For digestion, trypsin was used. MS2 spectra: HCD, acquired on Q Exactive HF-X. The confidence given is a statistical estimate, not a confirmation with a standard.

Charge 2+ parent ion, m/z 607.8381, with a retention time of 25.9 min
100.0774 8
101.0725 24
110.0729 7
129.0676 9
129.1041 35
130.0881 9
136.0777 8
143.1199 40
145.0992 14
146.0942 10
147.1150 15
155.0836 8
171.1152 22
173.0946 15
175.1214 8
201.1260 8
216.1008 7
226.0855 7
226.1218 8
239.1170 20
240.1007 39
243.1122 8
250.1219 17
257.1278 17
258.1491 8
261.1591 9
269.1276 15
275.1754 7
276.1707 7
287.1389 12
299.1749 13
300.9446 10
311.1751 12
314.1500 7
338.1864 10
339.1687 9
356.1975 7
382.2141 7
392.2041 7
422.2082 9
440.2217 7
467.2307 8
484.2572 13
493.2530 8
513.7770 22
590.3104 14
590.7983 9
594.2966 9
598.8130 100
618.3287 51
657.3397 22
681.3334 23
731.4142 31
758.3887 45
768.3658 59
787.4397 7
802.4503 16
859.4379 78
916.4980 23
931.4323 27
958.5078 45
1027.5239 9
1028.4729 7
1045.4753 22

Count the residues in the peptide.
It has 11 residues.

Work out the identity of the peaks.
* 147.1150 = y1 +K
* 275.1754 = y2 +Q
* 618.3287 = y5 +SQQ
* 731.4142 = y6 +I
* 802.4503 = y7 +A
* 916.4980 = y8 +N
* 171.1152 = b2 +AV
* 299.1749 = b3 +Q
* 484.2572 = b5 +NA
* 129.1041 = y1-18
* 130.0881 = y1-17
* 258.1491 = y2-17
* 1027.5239 = y9-17
* 513.7770 = y9-18^2
* 467.2307 = b5-17
* 143.1199 = a2
* 314.1500 = internal QNA
* 101.0725 = Q immonium

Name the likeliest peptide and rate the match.
AVQNAISQQQK (confidence 99%)

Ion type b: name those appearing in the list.
b2, b3 and b5.

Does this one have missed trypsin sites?
Zero.

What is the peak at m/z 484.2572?
Ion b5 is the peak at m/z 484.2572: the first 5 residues (AVQNA), charge 1+.